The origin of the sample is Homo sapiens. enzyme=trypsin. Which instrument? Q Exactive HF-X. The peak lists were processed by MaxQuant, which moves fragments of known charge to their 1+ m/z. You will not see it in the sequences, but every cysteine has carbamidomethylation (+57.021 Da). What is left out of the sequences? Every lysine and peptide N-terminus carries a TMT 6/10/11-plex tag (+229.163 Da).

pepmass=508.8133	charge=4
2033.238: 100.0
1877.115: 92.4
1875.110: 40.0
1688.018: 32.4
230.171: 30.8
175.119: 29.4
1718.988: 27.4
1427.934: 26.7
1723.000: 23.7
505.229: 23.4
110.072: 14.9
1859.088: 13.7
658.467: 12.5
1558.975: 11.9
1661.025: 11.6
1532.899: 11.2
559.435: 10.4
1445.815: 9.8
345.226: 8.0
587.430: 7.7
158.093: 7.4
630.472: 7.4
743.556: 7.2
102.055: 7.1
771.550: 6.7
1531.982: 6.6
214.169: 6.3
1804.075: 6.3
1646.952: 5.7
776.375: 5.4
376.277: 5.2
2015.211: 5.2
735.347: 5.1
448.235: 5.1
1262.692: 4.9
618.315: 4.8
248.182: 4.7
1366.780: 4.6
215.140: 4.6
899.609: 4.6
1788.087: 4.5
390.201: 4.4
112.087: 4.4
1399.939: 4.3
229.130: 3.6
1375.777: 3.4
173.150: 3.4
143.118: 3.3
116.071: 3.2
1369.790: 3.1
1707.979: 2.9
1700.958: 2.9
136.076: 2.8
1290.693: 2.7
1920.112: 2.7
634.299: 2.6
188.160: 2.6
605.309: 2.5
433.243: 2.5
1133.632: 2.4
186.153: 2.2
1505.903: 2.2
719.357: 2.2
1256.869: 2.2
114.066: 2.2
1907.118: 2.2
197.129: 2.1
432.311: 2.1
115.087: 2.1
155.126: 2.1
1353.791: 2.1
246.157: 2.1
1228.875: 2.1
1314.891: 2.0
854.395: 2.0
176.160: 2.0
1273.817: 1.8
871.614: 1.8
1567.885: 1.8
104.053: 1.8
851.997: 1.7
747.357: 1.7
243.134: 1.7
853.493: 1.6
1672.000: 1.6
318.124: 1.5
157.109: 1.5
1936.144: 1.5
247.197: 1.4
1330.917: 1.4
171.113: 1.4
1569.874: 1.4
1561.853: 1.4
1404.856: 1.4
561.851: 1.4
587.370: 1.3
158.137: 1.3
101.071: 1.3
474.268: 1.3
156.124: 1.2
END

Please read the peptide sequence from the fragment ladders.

Precursor record: m/z 508.8133 | charge 4+ | neutral mass 2031.224 Da.

y series from the C-terminal end, starting value H2O + H+ (19.018):
y1 175.119: +156.101 = R
y2 246.157: +71.038 = A
y3 345.226: +99.069 = V
y4 474.268: +129.042 = E
y5 605.309: +131.041 = M
y6 719.357: +114.048 = N
y7 776.375: +57.018 = G
y8 1133.632: +357.257 = K(+229.16)
y? 1445.815: +312.183 = tentatively R + R
Step from the final y ion to the whole peptide (MH+): 586.42 = K(+229.16) with the terminal +229.16

b ions read from the N-terminal end; the starting point is a proton (1.007):
b1 587.430: +586.423 = K(+229.16) with the terminal +229.16
b2 658.467: +71.037 = A
b3 771.550: +113.083 = L/I
b4 899.609: +128.059 = Q
b5 1256.869: +357.260 = K(+229.16)
b7 1427.934: +171.065 = a mass that would fit G + N
b8 1558.975: +131.041 = M
b9 1688.018: +129.043 = E
The gap from the last b ion to the whole peptide (MH+, less water) is 326.20, which corresponds to residues not identified by this step

The matching peptide is KAIQKGNMEVAR; 2031.223 Da is its calculated mass. Caveat: nothing in these steps tells L from I.

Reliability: 0.99
Marked peaks:
b9: 1688.018
whole tag: 230.171
y1: 175.119
b7: 1427.934
b2: 658.467
b8: 1558.975
a1: 559.435
y11: 1445.815
y3: 345.226
b1: 587.430
y1-NH3: 158.093
a2: 630.472
a3: 743.556
imm. E: 102.055
b3: 771.550
y7: 776.375
b4: 899.609
imm. R-NH3: 112.087
a7: 1399.939
y2-NH3: 229.130
y5: 605.309
y8: 1133.632
y6: 719.357
b5: 1256.869
y2: 246.157
a5: 1228.875
a4: 871.614
imm. M: 104.053
y1-H2O: 157.109
imm. Q: 101.071
y4: 474.268